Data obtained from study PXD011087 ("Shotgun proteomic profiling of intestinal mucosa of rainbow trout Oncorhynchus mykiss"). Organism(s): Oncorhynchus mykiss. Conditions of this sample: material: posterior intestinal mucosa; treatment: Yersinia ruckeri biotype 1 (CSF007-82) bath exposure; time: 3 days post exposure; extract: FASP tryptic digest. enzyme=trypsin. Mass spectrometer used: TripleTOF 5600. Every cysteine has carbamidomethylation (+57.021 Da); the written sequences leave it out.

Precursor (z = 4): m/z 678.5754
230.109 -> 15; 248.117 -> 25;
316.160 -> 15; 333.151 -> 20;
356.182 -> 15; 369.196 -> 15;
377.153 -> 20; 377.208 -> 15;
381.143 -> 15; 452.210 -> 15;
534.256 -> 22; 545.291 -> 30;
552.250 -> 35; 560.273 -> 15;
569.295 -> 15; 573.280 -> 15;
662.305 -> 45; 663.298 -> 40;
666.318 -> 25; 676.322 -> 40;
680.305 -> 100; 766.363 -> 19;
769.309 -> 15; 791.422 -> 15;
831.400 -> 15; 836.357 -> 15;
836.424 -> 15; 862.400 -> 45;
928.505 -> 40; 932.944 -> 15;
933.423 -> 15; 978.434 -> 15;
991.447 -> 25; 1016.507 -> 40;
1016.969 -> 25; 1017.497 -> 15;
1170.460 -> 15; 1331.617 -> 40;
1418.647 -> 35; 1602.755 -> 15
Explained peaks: b6 680.305; b6-H2O 662.305; y8 862.400; y6 676.322; b6-NH3 663.298; y12 1331.617; y19++ 1016.507; b5 552.250; y13 1418.647; y5 545.291; b2-H2O 248.117; y12++ 666.318; y9 991.447; b3-NH3 377.153; y14++ 766.363; y15 1602.755; y3 377.208; y10++ 560.273; b9-NH3 978.434
Top hit: QHQSAQPAFNALSPDKEADMPATEK
Match confidence: very high
Mods: none
Precursor error: +2.5 ppm
Explained intensity: 63%
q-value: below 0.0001
Residues the ladder does not order: Q1-A5, P7-N10, P14-D15, A18-D19, P21-A22, T23-K25